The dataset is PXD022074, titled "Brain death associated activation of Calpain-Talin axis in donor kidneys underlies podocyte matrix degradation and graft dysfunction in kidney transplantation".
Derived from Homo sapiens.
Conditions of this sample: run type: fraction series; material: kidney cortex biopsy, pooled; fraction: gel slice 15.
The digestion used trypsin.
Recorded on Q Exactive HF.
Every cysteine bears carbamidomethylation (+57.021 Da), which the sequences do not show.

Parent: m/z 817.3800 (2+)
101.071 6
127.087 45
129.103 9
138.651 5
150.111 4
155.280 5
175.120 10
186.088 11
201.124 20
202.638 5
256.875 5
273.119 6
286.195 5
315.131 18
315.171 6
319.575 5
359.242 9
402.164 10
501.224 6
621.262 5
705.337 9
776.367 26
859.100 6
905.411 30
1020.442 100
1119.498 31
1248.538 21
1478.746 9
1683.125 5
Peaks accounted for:
mz,ion
101.071,Imm-Q
175.120,y1
186.088,GQ internal
201.124,b2
273.119,SGQ internal
315.131,GQE internal
359.242,y3
402.164,SGQE internal
705.337,y6
776.367,y7
905.411,y8
1020.442,y9
1119.498,y10
1248.538,y11
Candidate peptides:
1. ISGQEVN[Deamidated]EAACDIAR - 99%
PTMs: deamidation on N7; Molecular formula: C65H108N20O27S; Calculated mass: 1632.7413 Da; Cleavages seen: 9 of 14; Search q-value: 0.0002; Order not fixed by the main ion series: I1-S2, G3-Q4, A10-D12, I13-A14